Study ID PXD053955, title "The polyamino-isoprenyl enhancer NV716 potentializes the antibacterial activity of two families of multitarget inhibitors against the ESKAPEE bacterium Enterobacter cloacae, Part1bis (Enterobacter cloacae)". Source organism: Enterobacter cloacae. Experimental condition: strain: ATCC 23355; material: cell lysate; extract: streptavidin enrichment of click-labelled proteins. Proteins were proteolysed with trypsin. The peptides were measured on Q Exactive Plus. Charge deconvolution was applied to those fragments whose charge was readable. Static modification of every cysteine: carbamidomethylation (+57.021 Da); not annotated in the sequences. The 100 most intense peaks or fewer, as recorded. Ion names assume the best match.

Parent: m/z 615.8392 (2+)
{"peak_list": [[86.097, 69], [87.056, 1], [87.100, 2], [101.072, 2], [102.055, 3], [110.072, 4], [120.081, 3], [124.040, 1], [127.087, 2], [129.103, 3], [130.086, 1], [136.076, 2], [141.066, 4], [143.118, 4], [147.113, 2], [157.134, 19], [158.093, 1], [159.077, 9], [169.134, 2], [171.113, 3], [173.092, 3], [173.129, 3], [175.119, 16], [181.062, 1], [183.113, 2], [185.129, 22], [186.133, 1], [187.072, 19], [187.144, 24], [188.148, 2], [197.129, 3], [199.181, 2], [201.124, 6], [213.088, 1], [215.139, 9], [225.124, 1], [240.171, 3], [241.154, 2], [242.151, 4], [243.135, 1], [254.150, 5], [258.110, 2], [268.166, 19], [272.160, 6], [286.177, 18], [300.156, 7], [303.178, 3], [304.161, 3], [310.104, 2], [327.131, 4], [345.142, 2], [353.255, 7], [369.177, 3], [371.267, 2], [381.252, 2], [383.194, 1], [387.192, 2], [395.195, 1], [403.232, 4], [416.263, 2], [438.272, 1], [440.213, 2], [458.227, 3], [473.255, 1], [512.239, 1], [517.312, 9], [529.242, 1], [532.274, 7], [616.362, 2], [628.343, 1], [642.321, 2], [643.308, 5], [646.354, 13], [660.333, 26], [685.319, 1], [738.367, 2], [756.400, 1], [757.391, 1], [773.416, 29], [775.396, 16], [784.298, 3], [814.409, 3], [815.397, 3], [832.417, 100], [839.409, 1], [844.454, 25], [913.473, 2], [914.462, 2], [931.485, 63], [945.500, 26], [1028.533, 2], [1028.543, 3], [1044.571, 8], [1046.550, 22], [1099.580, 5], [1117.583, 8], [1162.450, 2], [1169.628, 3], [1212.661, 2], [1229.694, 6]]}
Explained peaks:
175.119 y1+
303.178 y2+
416.263 y3+
517.312 y4+
646.354 y5+
775.396 y6+
832.417 y7+
945.500 y8+
473.255 y8++
1046.550 y9+
1117.583 y10+
185.129 b2+
286.177 b3+
158.093 y1-NH3+
628.343 y5-H2O+
757.391 y6-H2O+
814.409 y7-H2O+
815.397 y7-NH3+
1028.533 y9-H2O+
1099.580 y10-H2O+
268.166 b3-H2O+
381.252 b4-H2O+
438.272 b5-H2O+
157.134 a2+
143.118 internal LG-CO
159.077 internal GE-CO
171.113 internal LG
173.092 internal AT
187.072 internal GE
187.144 internal TL-CO
197.129 internal TL-H2O
215.139 internal TL
242.151 internal LQ
254.150 internal TLG-H2O
272.160 internal TLG
300.156 internal LGE
86.097 Imm-L/I
101.072 Imm-Q
102.055 Imm-E
87.100 Imm-L/I isotope
186.133 b2+ isotope
188.148 internal TL-CO isotope
Plausible peptides:
1) LATLGEETLQR [0.99]
Chemical formula: C52H91N15O19; Monoisotopic mass: 1229.6616 Da; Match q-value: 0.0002; Stretches of unproven order: none